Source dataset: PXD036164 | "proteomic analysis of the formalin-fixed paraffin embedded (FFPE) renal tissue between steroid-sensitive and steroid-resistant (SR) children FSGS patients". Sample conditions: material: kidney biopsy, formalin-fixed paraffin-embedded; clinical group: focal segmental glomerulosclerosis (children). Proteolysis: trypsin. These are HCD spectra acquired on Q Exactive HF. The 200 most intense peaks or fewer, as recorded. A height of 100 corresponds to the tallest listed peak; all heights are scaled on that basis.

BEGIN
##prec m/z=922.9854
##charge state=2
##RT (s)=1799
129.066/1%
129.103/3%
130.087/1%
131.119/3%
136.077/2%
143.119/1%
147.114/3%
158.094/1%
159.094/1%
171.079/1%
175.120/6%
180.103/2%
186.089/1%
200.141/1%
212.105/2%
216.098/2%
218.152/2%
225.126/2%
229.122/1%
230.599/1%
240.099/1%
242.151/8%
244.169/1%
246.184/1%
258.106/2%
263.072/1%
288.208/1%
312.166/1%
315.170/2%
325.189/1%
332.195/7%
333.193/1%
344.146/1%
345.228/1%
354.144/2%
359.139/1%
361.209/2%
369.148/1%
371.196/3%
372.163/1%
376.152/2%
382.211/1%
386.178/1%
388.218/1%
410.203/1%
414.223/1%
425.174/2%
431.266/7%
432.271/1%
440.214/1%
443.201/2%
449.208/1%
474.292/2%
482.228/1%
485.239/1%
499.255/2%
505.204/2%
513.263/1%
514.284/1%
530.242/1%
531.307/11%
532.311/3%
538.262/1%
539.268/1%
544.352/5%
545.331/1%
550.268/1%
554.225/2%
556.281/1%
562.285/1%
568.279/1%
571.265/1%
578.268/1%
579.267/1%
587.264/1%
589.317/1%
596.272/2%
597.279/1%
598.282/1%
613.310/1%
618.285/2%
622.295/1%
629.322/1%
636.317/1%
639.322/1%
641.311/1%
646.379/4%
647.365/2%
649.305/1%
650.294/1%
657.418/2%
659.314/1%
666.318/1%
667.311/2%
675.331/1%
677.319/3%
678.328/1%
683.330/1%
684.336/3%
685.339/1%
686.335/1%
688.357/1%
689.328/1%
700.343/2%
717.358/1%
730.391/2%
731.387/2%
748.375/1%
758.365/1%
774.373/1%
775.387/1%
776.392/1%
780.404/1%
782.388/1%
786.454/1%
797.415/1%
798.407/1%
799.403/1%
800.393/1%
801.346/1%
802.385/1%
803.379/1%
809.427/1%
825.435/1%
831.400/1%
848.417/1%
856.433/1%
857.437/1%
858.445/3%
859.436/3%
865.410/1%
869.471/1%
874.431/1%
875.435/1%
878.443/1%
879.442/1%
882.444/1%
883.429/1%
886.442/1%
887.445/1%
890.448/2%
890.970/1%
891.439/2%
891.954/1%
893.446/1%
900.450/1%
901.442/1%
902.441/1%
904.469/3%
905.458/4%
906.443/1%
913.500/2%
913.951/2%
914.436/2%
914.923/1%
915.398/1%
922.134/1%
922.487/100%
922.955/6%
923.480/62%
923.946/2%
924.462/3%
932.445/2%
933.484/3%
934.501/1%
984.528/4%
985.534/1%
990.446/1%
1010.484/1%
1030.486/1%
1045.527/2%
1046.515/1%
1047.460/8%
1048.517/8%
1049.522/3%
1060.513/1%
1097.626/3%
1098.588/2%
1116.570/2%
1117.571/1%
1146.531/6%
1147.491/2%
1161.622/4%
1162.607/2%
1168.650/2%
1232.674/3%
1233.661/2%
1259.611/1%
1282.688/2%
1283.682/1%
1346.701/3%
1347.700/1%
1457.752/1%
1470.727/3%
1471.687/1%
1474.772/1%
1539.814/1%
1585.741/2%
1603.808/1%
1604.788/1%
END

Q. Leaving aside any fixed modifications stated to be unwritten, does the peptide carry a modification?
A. Yes, the peptide bears oxidation on M9.

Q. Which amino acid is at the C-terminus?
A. K, that is, lysine.

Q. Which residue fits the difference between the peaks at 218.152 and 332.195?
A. Here the gap is 114.043, a match for asparagine (N) with its residue mass of 114.043.

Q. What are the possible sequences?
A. LQEQNAIDM[+15.9949]EIIVNAK (prob. 0.99)

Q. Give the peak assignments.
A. [(129.103, "y1-H2O+"), (130.087, "y1-NH3+"), (147.114, "y1+"), (200.141, "y2-H2O+"), (218.152, "y2+"), (225.126, "b2-NH3+"), (242.151, "b2+"), (315.170, "y3-NH3+"), (332.195, "y3+"), (371.196, "b3+"), (431.266, "y4+"), (432.271, "y4+ M+1"), (482.228, "b4-NH3+"), (499.255, "b4+"), (505.204, "IDM[+15.9949]E internal"), (544.352, "y5+"), (596.272, "b5-NH3+"), (597.279, "b5-NH3+ M+1"), (613.310, "b5+"), (666.318, "b6-H2O+"), (667.311, "b6-NH3+"), (684.336, "b6+"), (685.339, "b6+ M+1"), (780.404, "b7-NH3+"), (797.415, "b7+"), (857.437, "y15-H2O++"), (1097.626, "y10-CH4SO+"), (1161.622, "y10+"), (1232.674, "y11+"), (1346.701, "y12+"), (1347.700, "y12+ M+1"), (1457.752, "y13-NH3+"), (1474.772, "y13+"), (1539.814, "y14-CH4SO+"), (1603.808, "y14+")]

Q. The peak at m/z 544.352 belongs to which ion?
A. m/z: 544.352 | Ion: y5+ | Description: the last 5 residues (IVNAK), charge 1+

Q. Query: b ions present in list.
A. b2, b3, b4, b5, b6 and b7.

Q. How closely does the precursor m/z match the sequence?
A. Expected m/z 922.9748; deviation +11.5 ppm.